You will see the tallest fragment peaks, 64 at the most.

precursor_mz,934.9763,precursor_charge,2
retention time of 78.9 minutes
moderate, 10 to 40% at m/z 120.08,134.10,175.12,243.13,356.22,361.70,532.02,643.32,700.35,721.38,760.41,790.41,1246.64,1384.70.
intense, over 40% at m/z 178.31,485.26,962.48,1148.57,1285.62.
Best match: (+42.01)-SIIEVHSVSDWNTALR
Probability: 0.99
Modified residues: acetylation on the N-terminus
Precursor mass error: -2.6 ppm
Protein: BY PROTMAP: gi|472584032|gb|EMS21648.1| thioredoxin h [Rhodosporidium toruloides NP11] gi|647400327|emb|CDR45709.1| RHTO0S11e03532g1_1 [Rhodosporidium toruloides] (FGENESH: predicted gene_3.133, A0A0K3CF59)
Residues: 2-17
Fragment matches: 175.12 (y_1) | 760.41 (y_6) | 962.48 (y_8) | 1148.57 (y_10) | 1285.62 (y_11) | 643.32 (y_11++) | 1384.70 (y_12) | 243.13 (b_2) | 356.22 (b_3) | 485.26 (b_4) | 721.38 (b_6) | 790.41 (b_7-H2O)

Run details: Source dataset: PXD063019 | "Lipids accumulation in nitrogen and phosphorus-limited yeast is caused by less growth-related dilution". Species in the dataset: Yarrowia lipolytica and Rhodotorula toruloides. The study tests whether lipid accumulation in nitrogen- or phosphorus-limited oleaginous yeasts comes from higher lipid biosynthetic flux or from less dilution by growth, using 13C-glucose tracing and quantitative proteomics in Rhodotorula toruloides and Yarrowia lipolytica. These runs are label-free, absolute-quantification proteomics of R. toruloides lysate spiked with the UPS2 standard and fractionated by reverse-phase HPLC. Recorded for this sample: strain: IFO0880; material: cells; method: label-free data-dependent acquisition, Orbitrap Fusion Lumos. The peptides result from digestion with trypsin. Fragmented by HCD.